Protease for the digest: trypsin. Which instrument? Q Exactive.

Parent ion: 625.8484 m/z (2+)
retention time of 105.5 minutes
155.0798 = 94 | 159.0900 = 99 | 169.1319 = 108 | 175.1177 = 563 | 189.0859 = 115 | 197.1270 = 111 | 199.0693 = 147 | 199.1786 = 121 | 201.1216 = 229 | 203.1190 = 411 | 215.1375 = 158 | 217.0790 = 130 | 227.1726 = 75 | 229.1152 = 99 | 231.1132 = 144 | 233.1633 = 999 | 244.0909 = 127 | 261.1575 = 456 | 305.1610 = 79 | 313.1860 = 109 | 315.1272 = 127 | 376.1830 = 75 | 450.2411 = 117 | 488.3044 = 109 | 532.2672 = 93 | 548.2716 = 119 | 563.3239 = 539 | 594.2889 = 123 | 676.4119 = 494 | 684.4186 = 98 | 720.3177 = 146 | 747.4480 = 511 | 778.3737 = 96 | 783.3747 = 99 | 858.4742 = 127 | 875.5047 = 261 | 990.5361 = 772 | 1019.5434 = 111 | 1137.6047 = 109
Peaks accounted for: {"y1": 175.12, "y3": 450.24, "y4": 563.32, "y5": 676.41, "y6": 747.45, "y7": 875.50, "y8": 990.54, "y9": 1137.60, "b2": 261.16, "b3": 376.18, "y2-17": 305.16, "y7-17": 858.47, "a2": 233.16, "int II-28": 199.18, "int II": 227.17, "int DQ": 244.09, "int QAI": 313.19, "int DQA": 315.13}
First choice: LFDQAIIQFR
How sure: confident
Runners-up: n/a
Modifications: none
Chemical formula: C59H91N15O15
Calculated mass: 1249.6819 Da
Matched intensity: 67%
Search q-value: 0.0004
Observed mass: 1249.682 Da
Residues whose order the peaks leave open: Q8-F9